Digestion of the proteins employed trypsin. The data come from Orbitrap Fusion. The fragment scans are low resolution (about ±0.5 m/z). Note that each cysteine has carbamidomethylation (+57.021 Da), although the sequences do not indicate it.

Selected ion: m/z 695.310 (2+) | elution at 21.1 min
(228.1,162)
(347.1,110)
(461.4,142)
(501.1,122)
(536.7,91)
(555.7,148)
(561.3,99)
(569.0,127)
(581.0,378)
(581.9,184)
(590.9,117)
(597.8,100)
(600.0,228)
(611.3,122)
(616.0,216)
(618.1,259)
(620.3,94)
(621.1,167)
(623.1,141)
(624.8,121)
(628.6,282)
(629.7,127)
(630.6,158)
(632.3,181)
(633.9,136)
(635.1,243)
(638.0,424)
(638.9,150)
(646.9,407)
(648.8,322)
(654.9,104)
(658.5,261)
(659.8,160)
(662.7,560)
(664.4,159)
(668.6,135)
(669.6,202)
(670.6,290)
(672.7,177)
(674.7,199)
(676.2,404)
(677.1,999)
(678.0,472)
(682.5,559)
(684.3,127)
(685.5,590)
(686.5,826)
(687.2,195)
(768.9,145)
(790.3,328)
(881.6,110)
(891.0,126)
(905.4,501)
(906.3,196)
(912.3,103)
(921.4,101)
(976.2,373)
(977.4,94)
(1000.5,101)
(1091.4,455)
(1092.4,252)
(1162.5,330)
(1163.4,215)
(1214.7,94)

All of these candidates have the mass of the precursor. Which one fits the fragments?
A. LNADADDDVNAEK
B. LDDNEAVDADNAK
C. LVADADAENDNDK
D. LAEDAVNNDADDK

It is A, LNADADDDVNAEK.

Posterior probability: 99%
Annotation: b2 at 228.1, y3 at 347.1, precursor-H2O++ at 686.5, y7 at 790.3, y8 at 905.4, y8 isotope at 906.3, b9-NH3 at 912.3, y9 at 976.2, y9 isotope at 977.4, y10 at 1091.4, y10 isotope at 1092.4, y11 at 1162.5, y11 isotope at 1163.4